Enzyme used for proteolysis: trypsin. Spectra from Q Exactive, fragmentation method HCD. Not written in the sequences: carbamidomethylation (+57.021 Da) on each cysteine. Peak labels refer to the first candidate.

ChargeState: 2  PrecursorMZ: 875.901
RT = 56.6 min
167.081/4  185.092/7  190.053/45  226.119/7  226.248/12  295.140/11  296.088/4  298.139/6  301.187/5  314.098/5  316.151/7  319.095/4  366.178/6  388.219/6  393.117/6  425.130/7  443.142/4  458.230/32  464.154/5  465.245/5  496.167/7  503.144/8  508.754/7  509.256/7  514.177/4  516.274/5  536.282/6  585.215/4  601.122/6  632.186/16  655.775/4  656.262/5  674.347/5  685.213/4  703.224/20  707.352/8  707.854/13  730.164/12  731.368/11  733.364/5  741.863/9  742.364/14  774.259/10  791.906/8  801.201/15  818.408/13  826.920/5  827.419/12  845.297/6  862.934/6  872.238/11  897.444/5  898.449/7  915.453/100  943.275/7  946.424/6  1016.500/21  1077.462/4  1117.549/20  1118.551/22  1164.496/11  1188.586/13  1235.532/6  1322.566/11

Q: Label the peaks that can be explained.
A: y3 +GPK at 301.187, y4 +S at 388.219, y6 +GA at 516.274, y8 +GT at 674.347, y9 +G at 731.368, y10 +S at 818.408, y11 +P at 915.453, y11^2+ at 458.230, y12 +T at 1016.500, y12^2+ at 508.754, y13 +T at 1117.549, y14 +A at 1188.586, y16^2+ +PQ at 707.352, b11 at 1077.462, b13 +GT at 1235.532, y11-H2O at 897.444, y17-H3PO4^2+ at 741.863, b5-H3PO4 at 465.245, b6-H3PO4 at 536.282, parent-H3PO4^2+ at 826.920, int. PS-H2O at 167.081, int. PS at 185.092, int. PQ at 226.119, int. S[+79.9663]PQ at 393.117, int. S[+79.9663]PQA at 464.154, y12^2+ isotope at 509.256, y16^2+ isotope at 707.854, y17-H3PO4^2+ isotope at 742.364, y13 isotope at 1118.551

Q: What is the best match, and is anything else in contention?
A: AVS[+79.9663]PQATTPSGGTGASGPK
Assignment confidence: 0.99
Could also be: -